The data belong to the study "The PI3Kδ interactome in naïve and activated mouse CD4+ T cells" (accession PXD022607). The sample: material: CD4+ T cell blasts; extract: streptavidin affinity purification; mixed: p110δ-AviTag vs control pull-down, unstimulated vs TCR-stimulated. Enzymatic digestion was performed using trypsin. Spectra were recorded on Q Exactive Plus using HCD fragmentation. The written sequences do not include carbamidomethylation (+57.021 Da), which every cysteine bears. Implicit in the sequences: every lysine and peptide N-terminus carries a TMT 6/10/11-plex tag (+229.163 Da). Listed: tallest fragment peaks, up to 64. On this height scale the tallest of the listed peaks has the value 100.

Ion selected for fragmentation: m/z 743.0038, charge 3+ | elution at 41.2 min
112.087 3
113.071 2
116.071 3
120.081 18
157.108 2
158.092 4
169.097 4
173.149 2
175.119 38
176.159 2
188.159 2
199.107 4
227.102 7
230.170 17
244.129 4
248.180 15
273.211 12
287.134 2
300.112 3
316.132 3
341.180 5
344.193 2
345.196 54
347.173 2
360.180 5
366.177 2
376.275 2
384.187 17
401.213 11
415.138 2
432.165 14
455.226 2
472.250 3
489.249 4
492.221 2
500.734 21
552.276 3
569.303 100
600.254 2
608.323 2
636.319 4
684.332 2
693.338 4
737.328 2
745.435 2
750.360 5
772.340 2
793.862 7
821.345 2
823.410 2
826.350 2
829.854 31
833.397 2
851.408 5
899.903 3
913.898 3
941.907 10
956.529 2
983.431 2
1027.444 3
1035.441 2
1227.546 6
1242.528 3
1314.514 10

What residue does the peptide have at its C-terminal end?
Arginine (R)

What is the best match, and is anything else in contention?
* N[Deamidated]GSFGGTFNDCRDPAPER [99%]

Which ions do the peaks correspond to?
112.087 -> imm(R-NH3) | 120.081 -> imm(F) | 157.108 -> y1-H2O | 158.092 -> y1-NH3 | 169.097 -> int. PA | 175.119 -> y1 | 199.107 -> int. PE-CO | 227.102 -> int. PE | 230.170 -> intact tag | 287.134 -> y2-NH3 | 345.196 -> b1 | 384.187 -> y3-NH3 | 401.213 -> y3 | 432.165 -> int. DCR | 455.226 -> y4-NH3 | 472.250 -> y4 | 489.249 -> b3 | 492.221 -> y8-NH3++ | 500.734 -> y8++ | 552.276 -> y5-NH3 | 569.303 -> y5 | 608.323 -> a4 | 636.319 -> b4 | 684.332 -> y6 | 693.338 -> b5 | 737.328 -> precursor-NH3+++ | 750.360 -> b6 | 772.340 -> b12++ | 821.345 -> b13-NH3++ | 823.410 -> y7-NH3 | 829.854 -> b13++ | 833.397 -> b7-H2O | 851.408 -> b7 | 913.898 -> b15++ | 941.907 -> y17++ | 983.431 -> y8-NH3 | 1227.546 -> b10